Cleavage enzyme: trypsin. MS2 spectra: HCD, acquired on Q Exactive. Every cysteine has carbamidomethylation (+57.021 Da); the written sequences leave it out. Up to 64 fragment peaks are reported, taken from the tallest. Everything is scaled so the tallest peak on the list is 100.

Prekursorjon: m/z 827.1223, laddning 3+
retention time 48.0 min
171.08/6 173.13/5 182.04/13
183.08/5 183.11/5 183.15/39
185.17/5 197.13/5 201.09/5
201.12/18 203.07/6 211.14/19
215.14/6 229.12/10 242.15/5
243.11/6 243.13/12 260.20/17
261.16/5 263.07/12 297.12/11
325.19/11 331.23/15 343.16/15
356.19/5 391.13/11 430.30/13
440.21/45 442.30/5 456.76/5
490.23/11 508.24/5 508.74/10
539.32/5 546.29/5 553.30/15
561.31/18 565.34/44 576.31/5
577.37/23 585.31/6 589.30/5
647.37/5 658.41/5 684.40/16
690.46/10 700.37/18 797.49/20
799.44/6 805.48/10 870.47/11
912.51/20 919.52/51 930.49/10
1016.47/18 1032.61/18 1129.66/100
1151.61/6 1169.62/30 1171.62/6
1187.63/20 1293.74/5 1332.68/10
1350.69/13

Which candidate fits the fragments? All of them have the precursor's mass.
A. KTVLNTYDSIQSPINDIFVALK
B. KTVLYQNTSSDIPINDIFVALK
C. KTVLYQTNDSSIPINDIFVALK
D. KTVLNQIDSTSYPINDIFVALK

KTVLNQIDSTSYPINDIFVALK, labeled D. The b and y ions that match come to 12 for A, 12 for B, 12 for C and 17 for D.

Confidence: very strong
Peaks accounted for:
internal TV-CO 173.13
internal TV-H2O 183.11
internal PI-CO 183.15
internal TV 201.12
internal DS 203.07
internal PI 211.14
internal ID 229.12
internal QI 242.15
internal NQ 243.11
y2 260.20
internal IF 261.16
internal PIN 325.19
y3 331.23
internal IND 343.16
internal LNQ 356.19
y4 430.30
internal PIND 440.21
b4 442.30
b8++ 456.76
internal NDIF 490.23
b5-NH3 539.32
internal PINDI 553.30
y10++ 565.34
y5 577.37
b11-H2O++ 585.31
b6 684.40
y6 690.46
internal PINDIF 700.37
b7 797.49
y7 805.48
b8 912.51
y8 919.52
y9 1032.61
y10 1129.66
b11-H2O 1169.62
b11 1187.63
b12-H2O 1332.68
b12 1350.69